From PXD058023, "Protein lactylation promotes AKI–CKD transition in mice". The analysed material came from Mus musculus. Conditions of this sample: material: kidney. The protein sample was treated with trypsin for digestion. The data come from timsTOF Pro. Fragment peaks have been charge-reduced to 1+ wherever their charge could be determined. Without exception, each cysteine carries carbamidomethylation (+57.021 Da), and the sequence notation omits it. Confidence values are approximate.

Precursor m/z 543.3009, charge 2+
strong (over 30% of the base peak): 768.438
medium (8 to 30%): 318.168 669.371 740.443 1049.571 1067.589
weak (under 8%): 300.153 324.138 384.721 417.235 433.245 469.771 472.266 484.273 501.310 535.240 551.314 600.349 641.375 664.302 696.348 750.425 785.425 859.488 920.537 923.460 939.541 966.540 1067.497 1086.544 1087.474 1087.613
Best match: HFGIK(+86.04)VPTT
Posterior probability: 90%
Lower-ranked matches: none
Modifications: hydroxyisobutyrylation on K5
Molecular formula: C51H80N12O14
Calculated mass: 1084.5917 Da
Precursor error: -4.1 ppm
Matched intensity: 70%
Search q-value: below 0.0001
Taxon: Mus musculus
Explained peaks:
y3-H2O 300.153
y3 318.168
b6++ 384.721
y4 417.235
b7++ 433.245
a5 641.375
b5 669.371
a6 740.443
b6-H2O 750.425
b6 768.438
b8 966.540